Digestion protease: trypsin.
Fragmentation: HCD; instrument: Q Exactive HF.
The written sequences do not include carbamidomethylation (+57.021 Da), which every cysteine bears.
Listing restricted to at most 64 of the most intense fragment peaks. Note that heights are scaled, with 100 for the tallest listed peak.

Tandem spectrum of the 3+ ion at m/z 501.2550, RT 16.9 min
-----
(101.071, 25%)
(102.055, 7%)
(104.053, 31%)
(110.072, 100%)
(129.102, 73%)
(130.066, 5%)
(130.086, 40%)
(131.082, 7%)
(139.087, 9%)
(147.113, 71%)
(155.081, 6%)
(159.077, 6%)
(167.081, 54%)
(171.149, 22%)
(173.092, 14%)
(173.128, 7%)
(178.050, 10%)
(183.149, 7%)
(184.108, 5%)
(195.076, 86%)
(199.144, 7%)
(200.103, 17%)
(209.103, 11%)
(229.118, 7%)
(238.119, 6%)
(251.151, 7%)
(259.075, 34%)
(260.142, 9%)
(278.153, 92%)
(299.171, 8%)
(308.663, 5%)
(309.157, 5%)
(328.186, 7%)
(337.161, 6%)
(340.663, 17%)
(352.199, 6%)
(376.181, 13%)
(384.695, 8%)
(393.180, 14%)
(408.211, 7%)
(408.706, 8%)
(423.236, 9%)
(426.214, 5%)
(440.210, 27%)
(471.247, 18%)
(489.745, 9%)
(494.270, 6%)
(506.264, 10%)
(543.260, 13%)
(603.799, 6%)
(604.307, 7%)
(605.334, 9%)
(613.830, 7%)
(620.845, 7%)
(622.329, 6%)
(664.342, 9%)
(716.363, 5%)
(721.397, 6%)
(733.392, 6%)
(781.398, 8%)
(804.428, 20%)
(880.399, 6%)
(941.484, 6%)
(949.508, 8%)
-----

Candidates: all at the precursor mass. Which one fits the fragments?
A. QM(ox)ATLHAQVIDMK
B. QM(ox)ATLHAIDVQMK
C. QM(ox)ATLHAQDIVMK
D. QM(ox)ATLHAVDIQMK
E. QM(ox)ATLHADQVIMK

A. Number of matched b and y ions: 10 for A, 7 for B, 8 for C, 7 for D and 7 for E.

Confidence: very strong, 99%
Interpreted peaks:
m/z 101.071: a1+
m/z 104.053: immonium M
m/z 110.072: immonium H
m/z 129.102: y1-H2O+
m/z 130.086: y1-NH3+
m/z 147.113: y1+
m/z 155.081: internal-AT-H2O
m/z 173.092: internal-AT
m/z 200.103: internal-AQ
m/z 209.103: internal-HA
m/z 229.118: internal-ID
m/z 251.151: internal-LH
m/z 259.075: b2-NH3+
m/z 260.142: y2-H2O+
m/z 278.153: y2+
m/z 299.171: internal-AQV
m/z 328.186: internal-VID
m/z 337.161: internal-HAQ
m/z 340.663: b6-H2O++
m/z 352.199: internal-TLH
m/z 376.181: b7-H2O++
m/z 393.180: y3+
m/z 423.236: internal-ATLH
m/z 440.210: b8-H2O++
m/z 471.247: y8++
m/z 489.745: b9-H2O++
m/z 506.264: y4+
m/z 543.260: b5-H2O+
m/z 603.799: b11-H2O++
m/z 605.334: y5+
m/z 613.830: y11++
m/z 716.363: y6-NH3+
m/z 733.392: y6+
m/z 804.428: y7+
m/z 880.399: b8-NH3+
m/z 941.484: y8+